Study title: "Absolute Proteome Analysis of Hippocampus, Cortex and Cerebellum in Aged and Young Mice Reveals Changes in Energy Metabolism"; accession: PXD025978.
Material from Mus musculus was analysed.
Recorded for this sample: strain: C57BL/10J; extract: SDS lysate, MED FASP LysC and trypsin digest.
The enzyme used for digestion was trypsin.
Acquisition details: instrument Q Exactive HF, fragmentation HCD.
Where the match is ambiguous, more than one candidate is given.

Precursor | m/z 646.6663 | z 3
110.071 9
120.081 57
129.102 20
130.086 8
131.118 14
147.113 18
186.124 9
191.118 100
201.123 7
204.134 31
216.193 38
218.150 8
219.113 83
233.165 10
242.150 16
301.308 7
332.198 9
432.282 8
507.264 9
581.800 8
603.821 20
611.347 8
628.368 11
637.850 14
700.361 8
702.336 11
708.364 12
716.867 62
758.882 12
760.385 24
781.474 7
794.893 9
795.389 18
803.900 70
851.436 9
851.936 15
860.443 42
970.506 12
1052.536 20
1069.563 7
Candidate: AFLSSPEHVNRPINGN[Deamidated]GK
Estimated confidence: moderate, 80%
Next best: AFLSSPEHVNRPIN[Deamidated]GNGK - very low, 15%
Same sequence; the site is what is uncertain.
Precursor neutral mass: 1936.977 Da
Peak labels (best match): 110.071 (imm. H), 120.081 (imm. F), 129.102 (y1-H2O), 130.086 (y1-NH3), 147.113 (y1), 186.124 (y2-H2O), 191.118 (a2), 201.123 (internal-LS), 204.134 (y2), 219.113 (b2), 332.198 (b3), 603.821 (y11^2+), 700.361 (y7), 716.867 (y13^2+), 760.385 (y14^2+), 794.893 (y15-H2O^2+), 795.389 (y15-NH3^2+), 803.900 (y15^2+), 851.436 (y16-H2O^2+), 851.936 (y16-NH3^2+), 860.443 (y16^2+), 970.506 (y9)